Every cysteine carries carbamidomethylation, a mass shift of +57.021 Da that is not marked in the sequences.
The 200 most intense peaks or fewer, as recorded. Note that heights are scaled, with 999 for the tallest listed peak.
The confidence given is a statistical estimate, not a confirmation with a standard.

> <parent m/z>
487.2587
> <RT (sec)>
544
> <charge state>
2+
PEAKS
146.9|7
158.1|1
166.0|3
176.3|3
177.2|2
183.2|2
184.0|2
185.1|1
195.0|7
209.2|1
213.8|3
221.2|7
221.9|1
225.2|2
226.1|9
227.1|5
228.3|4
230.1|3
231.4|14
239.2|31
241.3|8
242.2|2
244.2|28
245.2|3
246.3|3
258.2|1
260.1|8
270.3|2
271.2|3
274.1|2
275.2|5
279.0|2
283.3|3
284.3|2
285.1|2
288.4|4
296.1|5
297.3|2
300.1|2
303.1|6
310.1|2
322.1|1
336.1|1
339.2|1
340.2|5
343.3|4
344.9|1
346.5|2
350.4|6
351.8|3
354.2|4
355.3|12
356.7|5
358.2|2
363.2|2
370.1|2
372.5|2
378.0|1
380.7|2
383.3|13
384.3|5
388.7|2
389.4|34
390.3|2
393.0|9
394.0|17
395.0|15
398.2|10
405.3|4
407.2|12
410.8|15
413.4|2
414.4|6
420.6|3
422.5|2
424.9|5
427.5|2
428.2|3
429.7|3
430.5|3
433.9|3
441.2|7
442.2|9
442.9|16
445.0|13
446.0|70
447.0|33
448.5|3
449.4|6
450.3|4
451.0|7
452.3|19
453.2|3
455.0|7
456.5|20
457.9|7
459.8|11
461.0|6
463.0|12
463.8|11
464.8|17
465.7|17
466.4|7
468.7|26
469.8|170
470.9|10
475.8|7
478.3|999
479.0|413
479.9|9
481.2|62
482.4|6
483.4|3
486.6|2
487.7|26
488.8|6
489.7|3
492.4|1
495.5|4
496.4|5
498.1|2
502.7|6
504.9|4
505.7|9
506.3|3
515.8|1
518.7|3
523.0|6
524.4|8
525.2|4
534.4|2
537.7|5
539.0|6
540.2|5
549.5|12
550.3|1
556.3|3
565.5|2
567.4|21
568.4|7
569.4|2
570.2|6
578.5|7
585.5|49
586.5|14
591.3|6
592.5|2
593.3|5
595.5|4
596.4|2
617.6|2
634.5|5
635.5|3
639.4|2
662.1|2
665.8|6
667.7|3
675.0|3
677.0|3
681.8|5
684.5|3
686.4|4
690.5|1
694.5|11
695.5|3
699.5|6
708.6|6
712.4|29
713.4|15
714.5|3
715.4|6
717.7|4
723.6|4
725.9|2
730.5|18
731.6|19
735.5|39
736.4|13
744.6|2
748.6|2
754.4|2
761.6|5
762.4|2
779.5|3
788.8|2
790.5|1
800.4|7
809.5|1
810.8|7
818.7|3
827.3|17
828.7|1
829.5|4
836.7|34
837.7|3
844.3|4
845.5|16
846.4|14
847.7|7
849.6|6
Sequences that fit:
- HTTQVYPK (confidence 0.98)
Modified residues: none
Elemental formula: C44H68N12O13
Monoisotopic mass: 972.5029 Da
Backbone bonds with an ion: 4 of 7
Precursor neutral mass: 972.503 Da
Peak assignments:
239.2 b2
244.2 y2
389.4 y3-H2O
390.3 y3-H2O isotope
478.3 precursor-H2O^2+
567.4 b5
568.4 b5 isotope
712.4 b6-H2O
713.4 b6-H2O isotope
735.5 y6
736.4 y6 isotope
836.7 y7
837.7 y7 isotope

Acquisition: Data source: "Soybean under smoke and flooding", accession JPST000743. Sample details: organism: Glycine max. Proteins were cut into peptides with trypsin. Tandem mass spectra were obtained on LTQ Orbitrap. The fragment scans are low resolution (about ±0.5 m/z).